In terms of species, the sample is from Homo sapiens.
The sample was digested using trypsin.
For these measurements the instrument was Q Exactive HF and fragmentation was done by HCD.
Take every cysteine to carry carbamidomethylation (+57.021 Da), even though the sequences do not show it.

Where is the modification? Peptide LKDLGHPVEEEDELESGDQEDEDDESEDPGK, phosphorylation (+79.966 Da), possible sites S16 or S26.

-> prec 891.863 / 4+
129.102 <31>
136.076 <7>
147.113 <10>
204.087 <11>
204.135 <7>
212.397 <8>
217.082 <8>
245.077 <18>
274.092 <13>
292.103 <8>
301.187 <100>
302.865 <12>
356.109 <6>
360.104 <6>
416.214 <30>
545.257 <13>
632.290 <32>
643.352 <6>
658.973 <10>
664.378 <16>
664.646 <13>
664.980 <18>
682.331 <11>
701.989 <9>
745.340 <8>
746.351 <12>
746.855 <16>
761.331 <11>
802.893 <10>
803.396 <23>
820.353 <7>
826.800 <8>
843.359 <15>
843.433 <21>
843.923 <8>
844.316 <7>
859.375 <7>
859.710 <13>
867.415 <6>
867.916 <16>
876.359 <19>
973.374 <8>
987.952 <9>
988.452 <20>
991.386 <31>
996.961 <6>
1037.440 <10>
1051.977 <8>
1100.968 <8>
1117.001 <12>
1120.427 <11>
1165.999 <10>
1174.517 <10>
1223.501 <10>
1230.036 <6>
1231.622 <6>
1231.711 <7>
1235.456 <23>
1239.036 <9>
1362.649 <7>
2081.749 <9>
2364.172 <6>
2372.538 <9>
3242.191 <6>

Site: S16. Peptide: LKDLGHPVEEEDELES(ph)GDQEDEDDESEDPGK. S16 accounts for y6 at 632.290, y9 at 991.386 and y11 at 1235.456, which S26 cannot do.

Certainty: 99%
Peaks accounted for: {"301.187": "y3", "632.290": "y6", "129.102": "y1-18", "991.386": "y9", "416.214": "y4", "1235.456": "y11", "988.452": "b18-98^2 iso1", "876.359": "y8", "245.077": "ED internal", "746.855": "b13^2 iso1", "664.378": "b6", "545.257": "y5", "746.351": "b13^2", "1120.427": "y10", "761.331": "y7", "147.113": "y1", "802.893": "b14^2", "987.952": "b18-98^2", "217.082": "ES internal", "973.374": "y9-18", "1051.977": "b19-98^2", "1100.968": "b19^2", "1362.649": "b12", "204.135": "y2", "360.104": "DED internal", "867.415": "b15^2"}